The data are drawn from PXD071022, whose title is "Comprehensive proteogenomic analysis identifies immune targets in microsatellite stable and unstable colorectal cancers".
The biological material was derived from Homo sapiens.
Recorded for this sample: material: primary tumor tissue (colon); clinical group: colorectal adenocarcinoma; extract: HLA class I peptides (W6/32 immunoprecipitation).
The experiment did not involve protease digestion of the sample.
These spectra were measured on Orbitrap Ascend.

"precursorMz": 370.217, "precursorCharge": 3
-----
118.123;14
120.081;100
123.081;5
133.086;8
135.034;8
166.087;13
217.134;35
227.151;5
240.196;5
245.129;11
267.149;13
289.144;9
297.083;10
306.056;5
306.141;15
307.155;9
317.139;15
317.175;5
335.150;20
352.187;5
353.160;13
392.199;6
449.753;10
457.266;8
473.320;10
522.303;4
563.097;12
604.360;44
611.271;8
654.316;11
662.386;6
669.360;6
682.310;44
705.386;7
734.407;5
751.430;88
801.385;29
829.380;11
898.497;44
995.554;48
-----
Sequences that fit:
* LPFFMVRKA, secure
Chemical formula: C54H85N13O10S | Matched intensity: 55% | Cleavages seen: 5 of 8 | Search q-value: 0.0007 | Measured neutral mass: 1107.629 Da | Residues whose order the peaks leave open: V6-A9
Fragment matches: 120.081 is imm(F), 217.134 is internal-PF-CO, 245.129 is internal-PF, 392.199 is internal-PFF, 449.753 is y(7)²⁺, 473.320 is y(4), 604.360 is y(5), 734.407 is y(6)-NH3, 751.430 is y(6), 898.497 is y(7), 995.554 is y(8)